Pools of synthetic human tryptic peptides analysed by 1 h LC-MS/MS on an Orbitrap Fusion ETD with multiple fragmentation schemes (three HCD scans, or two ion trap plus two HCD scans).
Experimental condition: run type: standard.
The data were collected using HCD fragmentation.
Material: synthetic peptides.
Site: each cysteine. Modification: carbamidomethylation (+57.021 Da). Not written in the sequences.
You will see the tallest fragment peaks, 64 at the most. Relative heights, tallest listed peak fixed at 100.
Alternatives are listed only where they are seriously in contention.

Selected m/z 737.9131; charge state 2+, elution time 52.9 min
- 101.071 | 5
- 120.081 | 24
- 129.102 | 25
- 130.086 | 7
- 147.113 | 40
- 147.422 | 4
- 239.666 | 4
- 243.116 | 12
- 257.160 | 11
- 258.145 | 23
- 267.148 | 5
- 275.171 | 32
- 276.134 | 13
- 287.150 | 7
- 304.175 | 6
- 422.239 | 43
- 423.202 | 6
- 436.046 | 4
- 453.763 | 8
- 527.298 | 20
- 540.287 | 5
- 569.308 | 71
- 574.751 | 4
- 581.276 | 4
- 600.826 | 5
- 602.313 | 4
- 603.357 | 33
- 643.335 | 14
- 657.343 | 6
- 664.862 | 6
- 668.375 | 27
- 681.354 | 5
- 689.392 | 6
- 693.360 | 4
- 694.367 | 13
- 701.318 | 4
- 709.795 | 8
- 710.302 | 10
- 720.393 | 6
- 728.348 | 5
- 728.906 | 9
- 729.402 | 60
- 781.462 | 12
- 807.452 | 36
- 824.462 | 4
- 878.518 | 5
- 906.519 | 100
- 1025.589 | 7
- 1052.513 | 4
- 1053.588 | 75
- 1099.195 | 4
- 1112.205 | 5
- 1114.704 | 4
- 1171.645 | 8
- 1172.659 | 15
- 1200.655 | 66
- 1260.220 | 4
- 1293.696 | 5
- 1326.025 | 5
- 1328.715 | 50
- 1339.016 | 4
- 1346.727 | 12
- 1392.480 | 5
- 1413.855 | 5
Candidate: FRNYLLVFFQK
Reliability: near certain
Mods: none; Calculated monoisotopic mass: 1473.8133 Da; Precursor mass error: -1.1 ppm; Explained intensity: 80%
Ions assigned:
* 101.071 = immonium Q
* 120.081 = immonium F
* 129.102 = y1-H2O
* 130.086 = y1-NH3
* 147.113 = y1
* 257.160 = y2-H2O
* 258.145 = y2-NH3
* 275.171 = y2
* 276.134 = int. FQ
* 287.150 = b2-NH3
* 304.175 = b2
* 422.239 = y3
* 423.202 = int. FFQ
* 453.763 = b7^2
* 527.298 = b8^2
* 569.308 = y4
* 600.826 = b9^2
* 664.862 = b10^2
* 668.375 = y5
* 694.367 = b5
* 728.906 = parent-H2O^2
* 729.402 = parent-NH3^2
* 781.462 = y6
* 807.452 = b6
* 878.518 = a7
* 906.519 = b7
* 1025.589 = a8
* 1053.588 = b8
* 1171.645 = y9
* 1172.659 = a9
* 1200.655 = b9
* 1328.715 = b10